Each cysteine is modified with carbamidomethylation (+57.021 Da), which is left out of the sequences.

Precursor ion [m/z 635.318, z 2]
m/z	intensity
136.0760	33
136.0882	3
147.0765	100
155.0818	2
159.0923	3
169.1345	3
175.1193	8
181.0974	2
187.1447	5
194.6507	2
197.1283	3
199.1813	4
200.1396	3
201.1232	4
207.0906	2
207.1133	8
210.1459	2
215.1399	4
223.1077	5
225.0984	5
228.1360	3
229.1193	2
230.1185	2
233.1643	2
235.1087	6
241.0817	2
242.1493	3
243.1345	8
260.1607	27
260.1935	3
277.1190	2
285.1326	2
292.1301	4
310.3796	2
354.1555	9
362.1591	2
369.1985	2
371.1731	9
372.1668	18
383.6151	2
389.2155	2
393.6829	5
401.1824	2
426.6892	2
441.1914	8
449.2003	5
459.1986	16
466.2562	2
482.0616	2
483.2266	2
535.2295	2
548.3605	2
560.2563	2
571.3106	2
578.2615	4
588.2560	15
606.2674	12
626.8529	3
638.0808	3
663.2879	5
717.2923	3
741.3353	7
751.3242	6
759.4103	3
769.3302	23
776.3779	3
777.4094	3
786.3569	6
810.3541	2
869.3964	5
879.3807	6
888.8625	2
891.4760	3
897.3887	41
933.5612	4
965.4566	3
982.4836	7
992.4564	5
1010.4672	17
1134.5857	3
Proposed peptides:
* SFHSFYQLLQ (secure, 99%)
Modifications: none | Elemental formula: C61H84N14O16 | Intensity explained: 71% | Precursor neutral mass: 1268.621 Da | Cleavage: one end was not made by the enzyme | Order not fixed by the main ion series: S1-F2
Ion assignments:
  136.0760 Imm-Y
  147.0765 y1+
  207.1133 a2+
  225.0984 HS internal
  235.1087 b2+
  242.1493 y2-H2O+
  243.1345 y2-NH3+
  260.1607 y2+
  285.1326 FH internal
  292.1301 YQ internal
  354.1555 b3-H2O+
  372.1668 b3+
  441.1914 b4-H2O+
  449.2003 b7++
  459.1986 b4+
  535.2295 HSFY internal
  588.2560 b5-H2O+
  606.2674 b5+
  741.3353 a6+
  751.3242 b6-H2O+
  769.3302 b6+
  869.3964 a7+
  879.3807 b7-H2O+
  897.3887 b7+
  982.4836 a8+
  992.4564 b8-H2O+
  1010.4672 b8+

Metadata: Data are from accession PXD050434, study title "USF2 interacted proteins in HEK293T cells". The sample comes from Homo sapiens. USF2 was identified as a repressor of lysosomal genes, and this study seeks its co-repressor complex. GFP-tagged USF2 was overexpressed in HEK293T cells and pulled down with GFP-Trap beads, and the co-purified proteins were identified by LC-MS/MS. The protease used was trypsin. Instrument = Orbitrap Exploris 240; fragmentation = HCD.